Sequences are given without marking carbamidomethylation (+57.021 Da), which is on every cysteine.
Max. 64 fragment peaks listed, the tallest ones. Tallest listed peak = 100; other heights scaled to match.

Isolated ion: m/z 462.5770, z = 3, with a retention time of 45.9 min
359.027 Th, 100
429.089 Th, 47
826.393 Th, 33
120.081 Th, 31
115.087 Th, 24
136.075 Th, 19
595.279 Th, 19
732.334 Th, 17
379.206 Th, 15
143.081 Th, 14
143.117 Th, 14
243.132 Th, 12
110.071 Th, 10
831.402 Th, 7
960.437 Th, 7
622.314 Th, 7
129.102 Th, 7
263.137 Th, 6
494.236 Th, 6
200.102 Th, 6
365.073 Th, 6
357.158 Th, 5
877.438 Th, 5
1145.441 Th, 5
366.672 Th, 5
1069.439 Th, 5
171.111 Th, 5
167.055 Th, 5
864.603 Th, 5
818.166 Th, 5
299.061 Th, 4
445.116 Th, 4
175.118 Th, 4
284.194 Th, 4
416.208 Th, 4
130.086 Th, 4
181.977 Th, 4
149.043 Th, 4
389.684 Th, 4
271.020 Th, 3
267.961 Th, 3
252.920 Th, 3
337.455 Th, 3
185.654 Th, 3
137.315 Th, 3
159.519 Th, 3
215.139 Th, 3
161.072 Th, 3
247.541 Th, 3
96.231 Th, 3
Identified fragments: 120.08 = imm(F), 115.09 = a2, 595.28 = y5, 732.33 = y6, 379.21 = y3, 143.08 = b2, 110.07 = imm(H), 831.40 = y7, 960.44 = y8, 622.31 = y11^2, 494.24 = y4, 200.10 = b3, 366.67 = y6^2, 175.12 = y1, 284.19 = internal-GIL, 416.21 = y7^2
Suggested sequence: AAGILEVHTN[+0.9840]GFR
Match probability: 99%
Elemental formula: C61H96N18O19
Monoisotopic mass: 1384.7099 Da
Precursor mass error: -0.5 ppm
Cleavages seen: 9 of 12
Measured neutral mass: 1384.709 Da

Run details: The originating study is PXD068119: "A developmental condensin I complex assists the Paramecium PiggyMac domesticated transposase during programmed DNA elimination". The biological source of the sample is Paramecium tetraurelia. The protease used was trypsin. The instrument in this experiment was timsTOF Pro 2.